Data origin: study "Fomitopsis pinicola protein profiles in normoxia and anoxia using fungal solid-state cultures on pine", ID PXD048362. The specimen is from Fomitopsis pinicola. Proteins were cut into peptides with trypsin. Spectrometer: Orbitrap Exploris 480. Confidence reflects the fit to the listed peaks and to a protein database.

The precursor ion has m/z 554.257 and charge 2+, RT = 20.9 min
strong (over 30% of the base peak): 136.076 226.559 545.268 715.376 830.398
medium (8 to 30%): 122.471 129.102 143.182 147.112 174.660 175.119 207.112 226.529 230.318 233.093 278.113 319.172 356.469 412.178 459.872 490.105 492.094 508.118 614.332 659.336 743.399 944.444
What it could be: {"YNDGIPEGSR": "99%"}
Modified residues: none
Elemental formula: C46H70N14O18
Theoretical neutral mass: 1106.4993 Da
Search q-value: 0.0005
Source protein: Voltage-gated potassium channel subunit beta-1 channel subunit beta-1 (DAEQUDRAFT_749630, A0A165SMP2)
Residues: 235-244
Precursor neutral mass: 1106.499 Da
Peak identities:
136.076	imm(Y)
175.119	y1
278.113	b2
319.172	y3
545.268	y5
715.376	y7
830.398	y8
944.444	y9